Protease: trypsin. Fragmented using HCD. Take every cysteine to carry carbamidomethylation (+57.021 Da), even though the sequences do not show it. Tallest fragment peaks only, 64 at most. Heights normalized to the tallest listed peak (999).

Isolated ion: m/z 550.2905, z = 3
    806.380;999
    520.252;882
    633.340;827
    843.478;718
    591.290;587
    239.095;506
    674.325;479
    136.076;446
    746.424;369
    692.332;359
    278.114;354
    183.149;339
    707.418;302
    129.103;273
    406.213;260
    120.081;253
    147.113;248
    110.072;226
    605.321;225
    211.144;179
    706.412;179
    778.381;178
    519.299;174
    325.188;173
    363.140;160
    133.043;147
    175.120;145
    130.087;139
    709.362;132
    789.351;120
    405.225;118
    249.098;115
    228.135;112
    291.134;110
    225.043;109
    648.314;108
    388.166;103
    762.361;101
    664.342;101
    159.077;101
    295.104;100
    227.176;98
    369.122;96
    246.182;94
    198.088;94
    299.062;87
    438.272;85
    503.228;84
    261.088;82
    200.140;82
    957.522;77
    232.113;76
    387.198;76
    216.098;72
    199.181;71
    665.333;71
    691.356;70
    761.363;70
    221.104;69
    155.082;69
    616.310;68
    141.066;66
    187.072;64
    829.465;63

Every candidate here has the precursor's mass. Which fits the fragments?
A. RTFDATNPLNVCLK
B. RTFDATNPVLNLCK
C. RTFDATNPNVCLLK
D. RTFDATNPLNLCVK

D, i.e. RTFDATNPLNLCVK. b and y ion matches: 11 for A, 9 for B, 9 for C and 13 for D.

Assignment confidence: 0.99
Fragment matches: imm. F at 120.081, y1-H2O+ at 129.103, y1-NH3+ at 130.087, imm. C(cam) at 133.043, y1+ at 147.113, int. DA-CO at 159.077, int. PL-CO at 183.149, int. DA at 187.072, int. TN-H2O at 198.088, int. LN-CO at 200.140, int. PL at 211.144, int. TN at 216.098, int. LN at 228.135, y2+ at 246.182, int. NPL at 325.188, int. NLC at 388.166, b3+ at 405.225, y3+ at 406.213, int. PLNL at 438.272, b4-NH3+ at 503.228, y4+ at 519.299, b4+ at 520.252, b5+ at 591.290, y5-NH3+ at 616.310, y5+ at 633.340, a6+ at 664.342, b6-H2O+ at 674.325, b6+ at 692.332, y6+ at 746.424, a7+ at 778.381, b7-NH3+ at 789.351, b7+ at 806.380, y7+ at 843.478, y8+ at 957.522